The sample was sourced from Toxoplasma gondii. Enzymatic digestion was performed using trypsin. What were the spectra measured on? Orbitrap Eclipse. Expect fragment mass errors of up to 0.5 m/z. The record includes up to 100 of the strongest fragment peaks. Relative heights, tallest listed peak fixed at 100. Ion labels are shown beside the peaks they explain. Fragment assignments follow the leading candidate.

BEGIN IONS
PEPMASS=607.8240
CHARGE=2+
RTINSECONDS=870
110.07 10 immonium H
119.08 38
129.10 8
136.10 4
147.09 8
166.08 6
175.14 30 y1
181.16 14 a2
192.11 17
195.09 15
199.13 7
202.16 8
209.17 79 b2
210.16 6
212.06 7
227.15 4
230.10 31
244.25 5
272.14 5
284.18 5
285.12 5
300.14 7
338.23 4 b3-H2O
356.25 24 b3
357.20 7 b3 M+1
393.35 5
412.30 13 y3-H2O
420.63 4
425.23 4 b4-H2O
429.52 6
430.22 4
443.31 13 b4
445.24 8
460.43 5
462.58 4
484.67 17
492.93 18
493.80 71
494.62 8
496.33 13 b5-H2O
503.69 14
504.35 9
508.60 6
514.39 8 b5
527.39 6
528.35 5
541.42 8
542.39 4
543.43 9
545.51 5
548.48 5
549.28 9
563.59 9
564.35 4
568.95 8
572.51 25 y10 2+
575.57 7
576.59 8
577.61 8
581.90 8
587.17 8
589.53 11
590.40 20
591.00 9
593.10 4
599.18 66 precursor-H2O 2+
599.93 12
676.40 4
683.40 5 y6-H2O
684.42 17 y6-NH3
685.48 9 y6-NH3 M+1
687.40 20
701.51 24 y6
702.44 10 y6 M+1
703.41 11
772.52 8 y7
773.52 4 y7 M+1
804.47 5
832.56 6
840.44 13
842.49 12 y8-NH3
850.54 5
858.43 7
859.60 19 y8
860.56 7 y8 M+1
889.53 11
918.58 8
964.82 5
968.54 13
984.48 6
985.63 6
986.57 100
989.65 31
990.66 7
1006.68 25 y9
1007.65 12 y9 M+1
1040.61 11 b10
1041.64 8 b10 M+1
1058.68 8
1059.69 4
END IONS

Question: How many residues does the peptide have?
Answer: 11 residues.

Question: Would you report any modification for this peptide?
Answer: Negative.

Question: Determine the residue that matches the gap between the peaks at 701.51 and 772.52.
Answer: The residue mass of alanine (A) is 71.04, which matches the gap of 71.01.

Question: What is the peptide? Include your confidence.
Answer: AHFSAPSSVRR
Chance of being right: 99%
Alternative assignments: nothing close